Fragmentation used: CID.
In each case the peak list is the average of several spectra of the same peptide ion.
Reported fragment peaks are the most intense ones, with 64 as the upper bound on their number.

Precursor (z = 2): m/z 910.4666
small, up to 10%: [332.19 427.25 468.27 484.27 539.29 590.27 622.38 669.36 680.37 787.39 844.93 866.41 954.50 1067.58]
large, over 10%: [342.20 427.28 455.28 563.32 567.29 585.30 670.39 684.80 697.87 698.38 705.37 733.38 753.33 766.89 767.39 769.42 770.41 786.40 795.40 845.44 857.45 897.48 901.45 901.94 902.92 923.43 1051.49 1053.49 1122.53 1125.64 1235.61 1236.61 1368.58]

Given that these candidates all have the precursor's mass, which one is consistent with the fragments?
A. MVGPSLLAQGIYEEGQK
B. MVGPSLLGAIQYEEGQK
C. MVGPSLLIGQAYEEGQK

MVGPSLLAQGIYEEGQK, candidate A. Number of matched b and y ions: 17 for A, 11 for B and 11 for C.

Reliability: high
Fragment ions: 332.19 [y3+]; 567.29 [b6-H2O+]; 585.30 [b6+]; 590.27 [y5+]; 670.39 [a7+]; 680.37 [b7-H2O+]; 698.38 [b7+]; 753.33 [y6+]; 766.89 [y14++]; 767.39 [y14++ M+1]; 769.42 [b8+]; 770.41 [b8+ M+1]; 786.40 [y15-H2O++]; 795.40 [y15++]; 844.93 [y16++]; 845.44 [y16++ M+1]; 866.41 [y7+]; 897.48 [b9+]; 901.45 [prec-H2O++]; 901.94 [prec-NH3++]; 923.43 [y8+]; 954.50 [b10+]; 1051.49 [y9+]; 1067.58 [b11+]; 1122.53 [y10+]; 1235.61 [y11+]; 1236.61 [y11+ M+1]